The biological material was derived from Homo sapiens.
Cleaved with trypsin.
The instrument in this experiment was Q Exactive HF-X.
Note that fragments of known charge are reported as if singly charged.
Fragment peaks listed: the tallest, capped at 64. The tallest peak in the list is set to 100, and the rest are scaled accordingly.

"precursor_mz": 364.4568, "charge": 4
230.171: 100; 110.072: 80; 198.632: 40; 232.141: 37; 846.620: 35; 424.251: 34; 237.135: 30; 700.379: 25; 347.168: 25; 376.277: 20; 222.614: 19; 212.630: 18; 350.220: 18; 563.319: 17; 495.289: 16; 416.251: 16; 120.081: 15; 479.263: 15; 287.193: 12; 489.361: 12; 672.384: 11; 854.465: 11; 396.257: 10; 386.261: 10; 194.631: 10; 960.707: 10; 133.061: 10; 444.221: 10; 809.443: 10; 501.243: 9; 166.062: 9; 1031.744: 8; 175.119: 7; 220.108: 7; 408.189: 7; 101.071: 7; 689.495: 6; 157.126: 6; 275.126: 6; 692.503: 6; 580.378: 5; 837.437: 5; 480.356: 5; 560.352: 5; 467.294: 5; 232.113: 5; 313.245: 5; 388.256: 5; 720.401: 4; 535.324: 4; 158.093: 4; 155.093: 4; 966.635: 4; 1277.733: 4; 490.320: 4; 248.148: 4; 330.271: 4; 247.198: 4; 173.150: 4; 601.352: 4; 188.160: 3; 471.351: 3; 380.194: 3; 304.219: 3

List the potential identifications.
[TMT6plex]-WFHHQK[TMT6plex]N - almost certain

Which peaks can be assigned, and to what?
cleaved tag 230.17, immonium H 110.07, b3 700.38, b2 563.32, b1 416.25, immonium F 120.08, a3 672.38, y1 133.06, a4 809.44, immonium Q 101.07, b4 837.44, a1 388.26, a2 535.32, y2 490.32, y3-NH3 601.35